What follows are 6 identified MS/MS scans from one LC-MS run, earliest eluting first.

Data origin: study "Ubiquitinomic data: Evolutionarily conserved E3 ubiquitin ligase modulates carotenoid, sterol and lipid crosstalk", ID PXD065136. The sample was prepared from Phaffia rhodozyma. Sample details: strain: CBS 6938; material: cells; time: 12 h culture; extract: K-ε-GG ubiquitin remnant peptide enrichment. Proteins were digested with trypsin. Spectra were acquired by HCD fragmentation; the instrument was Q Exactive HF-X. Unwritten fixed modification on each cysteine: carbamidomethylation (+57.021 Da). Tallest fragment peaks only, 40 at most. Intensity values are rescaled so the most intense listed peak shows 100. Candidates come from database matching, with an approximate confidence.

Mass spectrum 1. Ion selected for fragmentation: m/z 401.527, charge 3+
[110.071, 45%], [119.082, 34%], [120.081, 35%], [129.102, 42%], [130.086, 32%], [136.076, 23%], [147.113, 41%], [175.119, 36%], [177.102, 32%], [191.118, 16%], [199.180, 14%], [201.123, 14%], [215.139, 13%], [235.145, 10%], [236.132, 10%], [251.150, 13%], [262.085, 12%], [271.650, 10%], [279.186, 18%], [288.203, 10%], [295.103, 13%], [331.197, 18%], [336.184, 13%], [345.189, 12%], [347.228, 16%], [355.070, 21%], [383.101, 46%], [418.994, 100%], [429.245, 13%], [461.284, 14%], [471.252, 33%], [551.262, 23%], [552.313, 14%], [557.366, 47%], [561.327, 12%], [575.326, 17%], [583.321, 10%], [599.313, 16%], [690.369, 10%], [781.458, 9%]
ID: TCCSHPLSIK
Probability correct: 0.99
Intensity explained: 35%
Bond coverage: 6 of 9
Source protein: Isopentenyl-diphosphate delta-isomerase (IDI, O42641)
Neutral mass: 1201.559 Da
Cleavage: one end was not made by the enzyme
Order not shown by the fragments: S4-H5, P6-L7, S8-I9
Peak labels:
y1	147.11
y3	347.23
y5	557.37
y5 2+	279.19
y7	781.46
y8 2+	471.25
y9 2+	551.26
b2	262.09
y1-H2O	129.10
y1-NH3	130.09
imm. H	110.07

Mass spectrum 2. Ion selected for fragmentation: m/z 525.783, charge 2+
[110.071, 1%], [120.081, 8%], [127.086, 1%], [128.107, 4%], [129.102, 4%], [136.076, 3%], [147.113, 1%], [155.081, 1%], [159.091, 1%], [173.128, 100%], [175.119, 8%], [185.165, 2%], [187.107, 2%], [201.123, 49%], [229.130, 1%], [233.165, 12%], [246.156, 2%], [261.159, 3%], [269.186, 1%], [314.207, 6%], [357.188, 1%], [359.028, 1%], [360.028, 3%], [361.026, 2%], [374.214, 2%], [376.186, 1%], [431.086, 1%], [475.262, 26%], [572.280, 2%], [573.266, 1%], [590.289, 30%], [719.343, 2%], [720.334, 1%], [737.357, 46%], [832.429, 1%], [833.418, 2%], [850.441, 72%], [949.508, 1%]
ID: TVLFDTQAR
Probability correct: 0.99
Intensity explained: 93%
Bond coverage: 8 of 8
Source protein: Eukaryotic translation initiation factor 2A (A0A0F7SQ93)
Neutral mass: 1049.551 Da
Order not shown by the fragments: none
Peak labels:
y1	175.12
y2	246.16
y3	374.21
y4	475.26
y5	590.29
y6	737.36
y7	850.44
y8	949.51
b2	201.12
b3	314.21
y2-NH3	229.13
y3-NH3	357.19
y5-H2O	572.28
y5-NH3	573.27
y6-H2O	719.34
y6-NH3	720.33
y7-H2O	832.43
y7-NH3	833.42
a2	173.13
int. LF-CO	233.17
int. LF	261.16
int. LFD	376.19
imm. F	120.08

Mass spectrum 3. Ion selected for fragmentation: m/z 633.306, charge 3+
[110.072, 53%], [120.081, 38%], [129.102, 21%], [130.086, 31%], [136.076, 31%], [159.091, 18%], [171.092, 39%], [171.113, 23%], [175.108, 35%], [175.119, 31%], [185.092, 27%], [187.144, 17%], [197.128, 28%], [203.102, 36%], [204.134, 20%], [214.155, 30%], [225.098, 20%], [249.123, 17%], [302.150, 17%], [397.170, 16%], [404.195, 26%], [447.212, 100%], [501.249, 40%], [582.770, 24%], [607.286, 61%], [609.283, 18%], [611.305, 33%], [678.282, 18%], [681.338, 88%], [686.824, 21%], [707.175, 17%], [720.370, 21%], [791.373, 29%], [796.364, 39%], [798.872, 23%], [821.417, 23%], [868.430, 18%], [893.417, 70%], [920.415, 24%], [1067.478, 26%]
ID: TTVSHWVGHPN[+0.9840]FEMVR
Probability correct: 0.99
Intensity explained: 50%
Bond coverage: 8 of 15
Source protein: UDP-glucuronate decarboxylase (A0A0F7SHV6)
Neutral mass: 1896.896 Da
Order not shown by the fragments: S4-H5, W6-G8, F12-V15
Peak labels:
y1	175.12
y5	681.34
y6	796.36
y7	893.42
y7 2+	447.21
y11 2+	686.82
y13 2+	798.87
b2	203.10
b8	868.43
b11 2+	609.28
b2-H2O	185.09
a2	175.11
int. SH	225.10
imm. H	110.07
imm. F	120.08
imm. W	159.09

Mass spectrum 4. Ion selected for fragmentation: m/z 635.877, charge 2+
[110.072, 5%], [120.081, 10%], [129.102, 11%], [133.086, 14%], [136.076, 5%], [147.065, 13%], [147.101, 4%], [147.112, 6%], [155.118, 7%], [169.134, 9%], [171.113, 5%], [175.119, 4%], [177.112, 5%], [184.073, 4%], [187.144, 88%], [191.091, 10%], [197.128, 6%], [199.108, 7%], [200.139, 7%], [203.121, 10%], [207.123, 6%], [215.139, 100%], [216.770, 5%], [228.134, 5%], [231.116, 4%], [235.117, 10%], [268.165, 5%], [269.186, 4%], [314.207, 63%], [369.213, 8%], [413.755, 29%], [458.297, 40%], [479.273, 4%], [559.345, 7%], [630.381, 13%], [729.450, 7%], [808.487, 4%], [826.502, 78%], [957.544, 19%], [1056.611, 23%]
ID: TIVMPVATPTIK
Probability correct: 0.99
Intensity explained: 81%
Bond coverage: 8 of 11
Source protein: Threonine dehydratase (A0A0F7SN58)
Neutral mass: 1269.739 Da
Cleavage: one end was not made by the enzyme
Order not shown by the fragments: T1-I2, P9-I11
Peak labels:
y1	147.11
y4	458.30
y5	559.35
y6	630.38
y7	729.45
y8	826.50
y8 2+	413.76
y9	957.54
y9 2+	479.27
y10	1056.61
b2	215.14
b3	314.21
y1-H2O	129.10
y8-H2O	808.49
b2-H2O	197.13
a2	187.14
int. VA	171.11
int. TP	199.11
int. VM-CO	203.12
int. VM	231.12
int. PVA	268.17
int. PVAT	369.21

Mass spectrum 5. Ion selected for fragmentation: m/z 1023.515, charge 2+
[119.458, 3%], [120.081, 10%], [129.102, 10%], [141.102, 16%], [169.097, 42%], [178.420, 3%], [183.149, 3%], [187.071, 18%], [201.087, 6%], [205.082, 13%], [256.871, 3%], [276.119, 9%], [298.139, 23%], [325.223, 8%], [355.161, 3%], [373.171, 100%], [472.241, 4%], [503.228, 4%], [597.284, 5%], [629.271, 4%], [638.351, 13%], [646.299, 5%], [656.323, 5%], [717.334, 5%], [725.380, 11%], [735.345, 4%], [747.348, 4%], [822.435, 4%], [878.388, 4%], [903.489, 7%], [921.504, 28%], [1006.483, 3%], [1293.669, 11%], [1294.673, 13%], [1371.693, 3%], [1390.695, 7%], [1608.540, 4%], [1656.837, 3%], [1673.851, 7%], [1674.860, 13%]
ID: GFFGSASVPVKPTDPSVPAEG
Probability correct: 0.90
Intensity explained: 75%
Bond coverage: 6 of 20
Source protein: Cytochrome c oxidase, subunit Vb/COX4 (A0A0F7SPJ0)
Neutral mass: 2045.015 Da
Cleavage: one end was not made by the enzyme
Order not shown by the fragments: G1-V8, P9-D14, P15-S16, E20-G21
Peak labels:
y2	205.08
y3	276.12
y4	373.17
y5	472.24
y7	656.32
y13	1293.67
b14	1390.70
b17	1673.85
y2-H2O	187.07
y4-H2O	355.16
b8-H2O	735.35
b17-NH3	1656.84
int. PA-CO	141.10
int. PA	169.10
int. AE	201.09
int. PAE	298.14
int. PVK	325.22
int. PTDPSV	597.28
int. PVKPTD	638.35
imm. F	120.08
y13 M+1	1294.67
b17 M+1	1674.86

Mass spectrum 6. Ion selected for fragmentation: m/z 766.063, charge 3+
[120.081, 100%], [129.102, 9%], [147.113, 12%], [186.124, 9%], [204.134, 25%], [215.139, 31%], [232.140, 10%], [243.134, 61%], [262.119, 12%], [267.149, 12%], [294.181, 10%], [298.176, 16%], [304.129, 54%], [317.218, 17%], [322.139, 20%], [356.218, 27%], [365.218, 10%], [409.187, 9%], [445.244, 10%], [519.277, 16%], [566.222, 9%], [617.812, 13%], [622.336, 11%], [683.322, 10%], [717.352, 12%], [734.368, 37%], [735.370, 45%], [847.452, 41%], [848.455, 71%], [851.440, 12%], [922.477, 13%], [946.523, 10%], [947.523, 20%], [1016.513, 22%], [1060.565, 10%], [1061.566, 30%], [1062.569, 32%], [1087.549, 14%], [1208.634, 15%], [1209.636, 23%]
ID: IELLVDK[+114.0429]TDTMATQAWAFK selected as M+1
Probability correct: 0.90
Intensity explained: 32%
Bond coverage: 8 of 18
Source protein: Synaptobrevin homolog YKT6 (A0A0F7SUB4)
Neutral mass: 2295.167 Da (M+1 peak)
Order not shown by the fragments: I1-E2, L4-M11, T13-Q14, A15-W16
Peak labels:
y1	147.11
y2	294.18
y3	365.22
y5	622.34
y7	851.44
y8	922.48
b2	243.13
b3	356.22
y1-H2O	129.10
a2	215.14
imm. F	120.08